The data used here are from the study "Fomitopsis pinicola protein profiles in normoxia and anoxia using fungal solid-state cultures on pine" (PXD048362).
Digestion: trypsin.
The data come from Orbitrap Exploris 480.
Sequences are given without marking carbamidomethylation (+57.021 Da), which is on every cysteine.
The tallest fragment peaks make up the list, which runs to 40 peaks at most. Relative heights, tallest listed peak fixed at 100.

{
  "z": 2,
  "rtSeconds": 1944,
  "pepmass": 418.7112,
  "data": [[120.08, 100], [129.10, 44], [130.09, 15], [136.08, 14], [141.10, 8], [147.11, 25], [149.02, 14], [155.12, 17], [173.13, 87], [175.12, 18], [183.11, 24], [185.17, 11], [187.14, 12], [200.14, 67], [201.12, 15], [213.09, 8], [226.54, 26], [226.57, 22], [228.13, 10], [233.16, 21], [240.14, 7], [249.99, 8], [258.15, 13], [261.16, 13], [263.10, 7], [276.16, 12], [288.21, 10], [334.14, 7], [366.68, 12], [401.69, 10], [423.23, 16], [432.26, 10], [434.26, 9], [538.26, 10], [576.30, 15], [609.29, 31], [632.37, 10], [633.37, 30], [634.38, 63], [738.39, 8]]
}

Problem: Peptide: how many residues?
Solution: 7 residues long.

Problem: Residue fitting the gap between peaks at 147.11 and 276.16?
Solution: The gap equals 129.05 and corresponds to glutamate (E), which has a residue mass of 129.04.

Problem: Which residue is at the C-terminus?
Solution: Lysine [K].

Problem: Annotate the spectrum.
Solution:
147.11  y1
276.16  y2
423.23  y3
609.29  y5
228.13  b2
129.10  y1-H2O
130.09  y1-NH3
258.15  y2-H2O
200.14  a2
334.14  internal-ADF
120.08  immonium F

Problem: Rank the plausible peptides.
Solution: NLADFEK
Conf.: 0.99

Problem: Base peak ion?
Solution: Ion immonium F is the peak at m/z 120.08: the immonium ion of phenylalanine.